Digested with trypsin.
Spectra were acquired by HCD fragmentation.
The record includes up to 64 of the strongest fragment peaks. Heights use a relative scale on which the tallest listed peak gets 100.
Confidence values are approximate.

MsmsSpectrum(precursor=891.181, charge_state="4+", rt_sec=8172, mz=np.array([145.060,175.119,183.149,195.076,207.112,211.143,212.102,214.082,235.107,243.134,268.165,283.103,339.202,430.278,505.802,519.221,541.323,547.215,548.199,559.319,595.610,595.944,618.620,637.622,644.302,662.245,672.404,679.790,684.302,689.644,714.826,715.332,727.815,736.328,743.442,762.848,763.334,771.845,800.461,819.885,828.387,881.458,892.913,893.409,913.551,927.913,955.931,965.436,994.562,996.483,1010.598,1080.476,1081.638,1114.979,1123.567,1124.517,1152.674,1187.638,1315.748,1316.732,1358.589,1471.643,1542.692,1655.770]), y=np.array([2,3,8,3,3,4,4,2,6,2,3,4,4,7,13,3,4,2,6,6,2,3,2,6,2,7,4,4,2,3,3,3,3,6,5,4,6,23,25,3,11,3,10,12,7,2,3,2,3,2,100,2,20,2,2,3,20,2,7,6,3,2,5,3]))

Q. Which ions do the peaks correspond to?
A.
- y1, 175.12
- y4, 430.28
- y5, 559.32
- y6, 672.40
- y7, 743.44
- y8, 800.46
- y9, 913.55
- y10, 1010.60
- y10^2, 505.80
- y11, 1081.64
- y11^2, 541.32
- y12, 1152.67
- y13, 1315.75
- b2, 212.10
- b5, 547.22
- b6, 662.25
- b12^2, 679.79
- b13, 1471.64
- b13^2, 736.33
- b14, 1542.69
- b14^2, 771.85
- b15, 1655.77
- b15^2, 828.39
- b16^2, 892.91
- b2-NH3, 195.08
- b13-NH3^2, 727.82
- b14-H2O^2, 762.85
- b14-NH3^2, 763.33
- b15-NH3^2, 819.89
- b17-NH3^2, 927.91
- b18-H2O^2, 955.93
- b21-H2O^2, 1114.98
- a5, 519.22
- int(SG), 145.06
- int(PL-CO), 183.15
- int(AY-CO), 207.11
- int(PL), 211.14
- int(AY), 235.11
- int(EL), 243.13
- int(PLG), 268.17
- int(APLG), 339.20
- int(PDGYD), 548.20
- b16^2+i, 893.41

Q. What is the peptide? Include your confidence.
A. NPDGYDPAYHVELAIESGC(cam)SAYAAPLGAIEAIAR
Match confidence: very high, 99%

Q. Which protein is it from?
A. fructose-bisphosphate aldolase (B9G79_07520, A0A1Z3N7L0, Bdellovibrio bacteriovorus), residues 58 to 91.

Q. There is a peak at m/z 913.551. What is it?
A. m/z 913.551 is identified as y9, representing the last 9 residues (LGAIEAIAR), charge 1+.

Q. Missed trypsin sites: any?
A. None were missed.

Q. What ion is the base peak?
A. m/z 1010.598 is labelled y10, which refers to the last 10 residues (PLGAIEAIAR), charge 1+.